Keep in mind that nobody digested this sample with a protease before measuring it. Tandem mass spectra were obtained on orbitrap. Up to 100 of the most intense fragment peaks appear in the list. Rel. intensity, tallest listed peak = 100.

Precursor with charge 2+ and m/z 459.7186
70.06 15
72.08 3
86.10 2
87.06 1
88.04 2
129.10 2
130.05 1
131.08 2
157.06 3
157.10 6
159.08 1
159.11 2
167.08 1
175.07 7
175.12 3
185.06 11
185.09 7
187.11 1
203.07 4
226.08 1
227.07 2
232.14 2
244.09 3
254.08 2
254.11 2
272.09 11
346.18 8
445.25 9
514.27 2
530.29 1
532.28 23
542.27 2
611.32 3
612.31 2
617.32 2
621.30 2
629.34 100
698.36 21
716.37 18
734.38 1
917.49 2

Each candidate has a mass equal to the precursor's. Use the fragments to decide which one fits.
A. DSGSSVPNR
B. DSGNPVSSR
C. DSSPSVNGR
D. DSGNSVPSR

C, that is, DSSPSVNGR. Count of matched b and y ions: 3 for A, 3 for B, 8 for C and 3 for D.

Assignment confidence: confident, 99%
Fragment ions: [(175.12, "y1"), (232.14, "y2"), (346.18, "y3"), (445.25, "y4"), (532.28, "y5"), (629.34, "y6"), (716.37, "y7"), (203.07, "b2"), (514.27, "y5-H2O"), (611.32, "y6-H2O"), (612.31, "y6-NH3"), (698.36, "y7-H2O"), (185.06, "b2-H2O"), (272.09, "b3-H2O"), (88.04, "a1"), (175.07, "a2"), (157.10, "int(SP-CO)"), (159.11, "int(SV-CO)"), (167.08, "int(SP-H2O)"), (185.09, "int(SP)"), (187.11, "int(SV)"), (70.06, "imm. P"), (72.08, "imm. V"), (87.06, "imm. N")]